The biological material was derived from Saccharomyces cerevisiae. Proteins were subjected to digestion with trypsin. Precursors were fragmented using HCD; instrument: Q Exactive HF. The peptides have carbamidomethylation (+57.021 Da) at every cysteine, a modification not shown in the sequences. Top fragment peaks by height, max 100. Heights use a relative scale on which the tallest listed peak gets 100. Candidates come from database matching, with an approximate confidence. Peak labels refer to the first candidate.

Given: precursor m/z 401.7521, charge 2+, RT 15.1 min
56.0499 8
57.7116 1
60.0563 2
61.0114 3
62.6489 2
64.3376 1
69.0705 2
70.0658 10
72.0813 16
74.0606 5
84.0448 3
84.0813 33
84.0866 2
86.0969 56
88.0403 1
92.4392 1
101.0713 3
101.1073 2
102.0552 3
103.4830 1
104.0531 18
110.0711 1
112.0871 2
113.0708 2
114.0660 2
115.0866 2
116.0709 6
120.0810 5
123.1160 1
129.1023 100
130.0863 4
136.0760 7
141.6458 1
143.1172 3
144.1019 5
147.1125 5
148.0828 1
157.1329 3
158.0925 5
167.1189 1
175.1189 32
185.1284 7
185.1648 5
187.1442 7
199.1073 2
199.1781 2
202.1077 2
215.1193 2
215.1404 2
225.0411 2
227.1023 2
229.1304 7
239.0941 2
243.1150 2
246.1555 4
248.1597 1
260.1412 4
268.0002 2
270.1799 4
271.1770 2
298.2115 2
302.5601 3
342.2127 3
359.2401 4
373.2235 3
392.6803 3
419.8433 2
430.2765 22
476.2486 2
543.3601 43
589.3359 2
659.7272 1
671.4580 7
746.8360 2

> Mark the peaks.
175.12 → y1 +R
246.16 → y2 +A
359.24 → y3 +L
430.28 → y4 +A
543.36 → y5 +L
671.46 → y6 +K
260.14 → b2 +MK
373.22 → b3 +L
158.09 → y1-NH3
229.13 → y2-NH3
342.21 → y3-NH3
243.12 → b2-NH3
157.13 → internal LA-CO
185.13 → internal LA
298.21 → internal LAL
84.08 → imm K-NH3
86.10 → imm L/I
101.11 → imm K
104.05 → imm M
112.09 → imm R-NH3

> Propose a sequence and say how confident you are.
- MKLALAR (prob. 99%)

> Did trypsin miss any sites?
After K2; 1 in total.

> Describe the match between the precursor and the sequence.
Calculated m/z: 401.7520; error: +0.2 ppm.